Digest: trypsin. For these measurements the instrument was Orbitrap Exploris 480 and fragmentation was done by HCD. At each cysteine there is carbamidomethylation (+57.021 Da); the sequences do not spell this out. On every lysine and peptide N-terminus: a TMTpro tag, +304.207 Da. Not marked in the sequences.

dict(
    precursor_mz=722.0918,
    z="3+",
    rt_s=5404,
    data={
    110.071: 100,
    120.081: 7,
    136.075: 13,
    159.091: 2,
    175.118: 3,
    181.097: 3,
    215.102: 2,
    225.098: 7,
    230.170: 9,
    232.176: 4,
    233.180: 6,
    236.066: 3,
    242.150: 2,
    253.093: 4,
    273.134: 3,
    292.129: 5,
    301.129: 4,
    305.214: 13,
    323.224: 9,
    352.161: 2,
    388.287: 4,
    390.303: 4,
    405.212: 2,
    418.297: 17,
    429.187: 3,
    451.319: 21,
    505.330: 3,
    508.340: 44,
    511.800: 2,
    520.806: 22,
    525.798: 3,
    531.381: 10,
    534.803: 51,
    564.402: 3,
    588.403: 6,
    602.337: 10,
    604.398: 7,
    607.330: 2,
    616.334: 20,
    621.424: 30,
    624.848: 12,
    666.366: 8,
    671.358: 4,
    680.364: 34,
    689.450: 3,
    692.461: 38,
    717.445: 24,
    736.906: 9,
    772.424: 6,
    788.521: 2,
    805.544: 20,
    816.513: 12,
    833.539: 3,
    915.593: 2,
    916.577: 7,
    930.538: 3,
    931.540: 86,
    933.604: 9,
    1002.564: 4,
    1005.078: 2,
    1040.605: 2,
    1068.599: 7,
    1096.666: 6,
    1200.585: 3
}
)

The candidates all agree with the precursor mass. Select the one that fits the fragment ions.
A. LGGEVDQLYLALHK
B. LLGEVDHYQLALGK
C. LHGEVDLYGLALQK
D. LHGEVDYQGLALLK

B, sequence LLGEVDHYQLALGK. Looking at matched b and y ions, we get 2 for A, 19 for B, 9 for C and 3 for D.

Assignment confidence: near certain
Ions assigned: 451.32 y1; 508.34 y2; 621.42 y3; 692.46 y4; 805.54 y5; 933.60 y6; 1096.67 y7; 418.30 b1; 531.38 b2; 588.40 b3; 717.45 b4; 816.51 b5; 931.54 b6; 1068.60 b7; 534.80 b7²⁺; 616.33 b8²⁺; 680.36 b9²⁺; 736.91 b10²⁺; 772.42 b11²⁺; 604.40 y3-NH3; 788.52 y5-NH3; 916.58 y6-NH3; 666.37 y9-NH3²⁺; 525.80 b7-H2O²⁺; 607.33 b8-H2O²⁺; 671.36 b9-H2O²⁺; 390.30 a1; 689.45 a4; 1040.61 a7; 215.10 internal VD; 225.10 internal DH-CO; 242.15 internal QL; 253.09 internal DH; 273.13 internal HY-CO; 292.13 internal YQ; 301.13 internal HY; 352.16 internal VDH; 405.21 internal YQL; 429.19 internal HYQ; 110.07 imm(H); 136.08 imm(Y); 305.21 tag ion